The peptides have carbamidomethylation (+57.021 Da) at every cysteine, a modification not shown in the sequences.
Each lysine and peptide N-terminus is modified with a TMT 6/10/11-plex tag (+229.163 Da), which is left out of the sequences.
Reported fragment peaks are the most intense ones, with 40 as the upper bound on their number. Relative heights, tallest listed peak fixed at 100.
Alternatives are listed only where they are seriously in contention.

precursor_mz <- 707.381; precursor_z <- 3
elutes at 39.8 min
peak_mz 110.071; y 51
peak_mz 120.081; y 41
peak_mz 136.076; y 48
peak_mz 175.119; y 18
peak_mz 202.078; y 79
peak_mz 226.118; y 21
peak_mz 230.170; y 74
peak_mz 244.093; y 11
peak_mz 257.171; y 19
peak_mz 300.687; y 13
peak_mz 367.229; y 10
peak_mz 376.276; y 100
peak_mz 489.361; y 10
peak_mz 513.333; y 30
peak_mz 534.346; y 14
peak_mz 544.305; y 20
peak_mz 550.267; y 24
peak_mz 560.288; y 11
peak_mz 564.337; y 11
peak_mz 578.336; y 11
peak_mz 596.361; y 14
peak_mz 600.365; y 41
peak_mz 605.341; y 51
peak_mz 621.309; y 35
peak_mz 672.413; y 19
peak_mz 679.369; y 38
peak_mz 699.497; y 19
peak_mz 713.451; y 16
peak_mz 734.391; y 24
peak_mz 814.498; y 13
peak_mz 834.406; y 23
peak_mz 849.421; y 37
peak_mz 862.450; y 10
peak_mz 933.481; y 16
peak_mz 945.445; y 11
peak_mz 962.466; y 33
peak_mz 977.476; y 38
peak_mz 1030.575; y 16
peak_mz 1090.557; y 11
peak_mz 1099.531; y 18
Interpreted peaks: 376.276 [y1], 513.333 [y2], 257.171 [y2^2], 600.365 [y3], 300.687 [y3^2], 713.451 [y4], 814.498 [y5], 1030.575 [y7], 621.309 [b3], 734.391 [b4], 849.421 [b5], 977.476 [b6], 1090.557 [b7], 244.093 [internal DQ], 110.071 [immonium H], 120.081 [immonium F], 230.170 [intact tag]
Best match: DFELDQLSETLSHK
Confidence in the match: secure, 99%
Mods: only the fixed ones | Molecular formula: C88[13C]8H152N20[15N]2O31 | Calculated monoisotopic mass: 2119.1203 Da | Intensity explained: 52% | Backbone bonds with an ion: 10 of 13 | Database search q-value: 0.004 | Protein match: Alanine racemase (EU348_19135, A0A411DS48) | Location: 587-600 | Order not fixed by the main ion series: D1-E3, S8-E9

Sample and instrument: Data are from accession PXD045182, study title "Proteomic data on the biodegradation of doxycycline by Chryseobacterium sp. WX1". The biological material was derived from Chryseobacterium sp. P567. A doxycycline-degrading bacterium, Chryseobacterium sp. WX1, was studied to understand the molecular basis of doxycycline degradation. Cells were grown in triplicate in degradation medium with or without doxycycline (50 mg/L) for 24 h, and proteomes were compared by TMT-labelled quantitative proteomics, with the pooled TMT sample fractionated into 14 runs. The digesting enzyme was trypsin. Mass spectrometer: Orbitrap Exploris 480. Fragmentation method: HCD.